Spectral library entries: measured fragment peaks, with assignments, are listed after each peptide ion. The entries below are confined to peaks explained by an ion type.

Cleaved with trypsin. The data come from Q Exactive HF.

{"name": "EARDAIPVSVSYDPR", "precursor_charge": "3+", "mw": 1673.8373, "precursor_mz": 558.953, "mz": [136.075,158.092,159.113,169.097,169.133,175.119,187.107,197.128,213.087,255.144,272.171,472.213,515.255,543.251,628.340,637.294,656.336,823.391,921.479], "rel_int": [14,6,10,4,14,30,7,5,5,8,100,6,6,16,16,6,39,7,4], "assignment": ["Y immonium","y1-NH3","internal VS-CO","internal VS-H2O","internal PV-CO","y1","internal VS","internal PV","internal DP","y2-NH3","y2","b4","a5","b5","a6","y5","b6","y7","b9-H2O"]}
How sure: very strong

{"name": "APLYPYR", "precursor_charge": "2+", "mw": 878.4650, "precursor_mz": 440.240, "mz": [136.076,141.102,158.093,169.097,175.119,183.149,211.144,233.129,261.124,282.180,321.155,374.206,418.209,435.235,581.275,598.299,711.381,808.435], "rel_int": [65,49,10,33,62,76,42,17,17,10,11,8,37,98,9,100,95,15], "assignment": ["Y immonium","a2","y1-NH3","b2","y1","internal PL-CO","internal PL","internal YP-CO","internal YP","b3","y2-NH3","internal PLY","y3-NH3","y3","y4-NH3","y4","y5","y6"]}
How sure: very strong

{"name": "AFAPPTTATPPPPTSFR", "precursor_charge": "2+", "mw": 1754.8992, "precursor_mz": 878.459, "mz": [120.081,175.119,191.117,219.113,278.148,296.160,468.245,569.289,704.373,733.884,801.422,898.477,955.498,999.521,1070.548,1369.708], "rel_int": [22,11,12,14,9,14,16,22,12,19,13,100,9,23,13,23], "assignment": ["F immonium","y1","a2","b2","internal PPT-H2O","internal PPT","internal PPTTA","internal PPTTAT","y6","y14^2","y7","y8","b10","y9","y10","y13"]}
How sure: very strong